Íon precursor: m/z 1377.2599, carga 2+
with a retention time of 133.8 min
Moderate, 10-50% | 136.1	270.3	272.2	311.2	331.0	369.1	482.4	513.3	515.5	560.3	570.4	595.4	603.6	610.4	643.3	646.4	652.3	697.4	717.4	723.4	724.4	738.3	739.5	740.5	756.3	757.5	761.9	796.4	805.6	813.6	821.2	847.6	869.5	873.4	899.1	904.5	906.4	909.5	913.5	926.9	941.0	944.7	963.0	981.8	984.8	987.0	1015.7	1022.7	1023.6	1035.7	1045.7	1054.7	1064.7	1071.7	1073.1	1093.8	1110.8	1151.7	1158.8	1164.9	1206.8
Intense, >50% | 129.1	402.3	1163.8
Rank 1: GEIKPGDVLIEATSGNTGIALAMIAALK 99%
Molecular formula: C121H209N31O39S
Calculated mass: 2752.5045 Da
Mass error: +0.3 ppm
Matched intensity: 32%
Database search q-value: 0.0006
Neutral mass: 2752.505 Da
Order not fixed by the main ion series: G1-K4, P5-D7, A12-T17, G18-L21, A25-K28
Ion assignments: y4 = 402.3, y5 +I = 515.5, y6 +M = 646.4, y7 +A = 717.4, y11 = 1071.7, y24++ = 1163.8, b7 = 697.4, b8 +V = 796.4, b9 +L = 909.5, b10 +I = 1022.7, b11 +E = 1151.7, y1-H2O = 129.1, y8-NH3 = 813.6, a3 = 272.2, b10 isotope = 1023.6

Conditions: The protein sample was treated with trypsin for digestion. Recorded with HCD fragmentation (instrument: Orbitrap Fusion). Fragment m/z values are accurate only to about 0.5.